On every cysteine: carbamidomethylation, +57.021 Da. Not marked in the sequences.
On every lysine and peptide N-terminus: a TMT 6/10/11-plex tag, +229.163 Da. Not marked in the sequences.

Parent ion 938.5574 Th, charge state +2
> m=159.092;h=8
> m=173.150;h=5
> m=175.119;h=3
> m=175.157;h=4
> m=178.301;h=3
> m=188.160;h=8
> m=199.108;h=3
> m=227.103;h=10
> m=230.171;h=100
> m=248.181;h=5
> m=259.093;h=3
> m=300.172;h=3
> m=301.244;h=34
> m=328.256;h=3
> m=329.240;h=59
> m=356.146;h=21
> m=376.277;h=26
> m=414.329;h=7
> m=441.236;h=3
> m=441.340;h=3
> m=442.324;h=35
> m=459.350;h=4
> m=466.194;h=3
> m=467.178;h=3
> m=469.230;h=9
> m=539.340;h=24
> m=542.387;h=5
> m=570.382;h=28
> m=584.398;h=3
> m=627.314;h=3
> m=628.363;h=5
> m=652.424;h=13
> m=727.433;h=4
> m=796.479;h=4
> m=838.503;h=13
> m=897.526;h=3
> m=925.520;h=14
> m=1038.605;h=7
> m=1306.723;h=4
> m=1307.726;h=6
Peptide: VIQPEEIWLYK (confidence 0.99)
Mods: only the fixed ones | Chemical formula: C85[13C]8H144N16[15N]2O22 | Monoisotopic mass: 1875.0912 Da | Share of listed intensity explained: 87% | Cleavages seen: 9 of 10 | Protein: Phospholipid phosphatase 4 (Plpp4, Q0VBU9) | Residues: 30-40 | Observed mass: 1875.100 Da | Residues whose order the peaks leave open: P4-E5
Annotated peaks:
> m=159.092;h=8 = immonium W
> m=173.150;h=5 = unassigned
> m=175.119;h=3 = unassigned
> m=175.157;h=4 = unassigned
> m=178.301;h=3 = unassigned
> m=188.160;h=8 = unassigned
> m=199.108;h=3 = internal PE-28
> m=227.103;h=10 = internal PE
> m=230.171;h=100 = tag ion
> m=248.181;h=5 = unassigned
> m=259.093;h=3 = internal EE
> m=300.172;h=3 = internal IW
> m=301.244;h=34 = a1
> m=328.256;h=3 = unassigned
> m=329.240;h=59 = b1
> m=356.146;h=21 = internal PEE
> m=376.277;h=26 = y1
> m=414.329;h=7 = a2
> m=441.236;h=3 = unassigned
> m=441.340;h=3 = unassigned
> m=442.324;h=35 = b2
> m=459.350;h=4 = unassigned
> m=466.194;h=3 = unassigned
> m=467.178;h=3 = unassigned
> m=469.230;h=9 = internal PEEI
> m=539.340;h=24 = y2
> m=542.387;h=5 = a3
> m=570.382;h=28 = b3
> m=584.398;h=3 = unassigned
> m=627.314;h=3 = unassigned
> m=628.363;h=5 = unassigned
> m=652.424;h=13 = y3
> m=727.433;h=4 = unassigned
> m=796.479;h=4 = b5
> m=838.503;h=13 = y4
> m=897.526;h=3 = a6
> m=925.520;h=14 = b6
> m=1038.605;h=7 = b7
> m=1306.723;h=4 = y8
> m=1307.726;h=6 = y8 M+1

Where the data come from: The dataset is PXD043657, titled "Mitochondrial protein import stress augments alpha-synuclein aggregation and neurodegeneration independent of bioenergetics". In terms of species, the sample is from Mus musculus. The sample: material: spinal cord, Triton X-100 insoluble fraction; extract: 0.5% Triton X-100 insoluble fraction. Digested with trypsin. Mass spectrometer used: Orbitrap Fusion Lumos.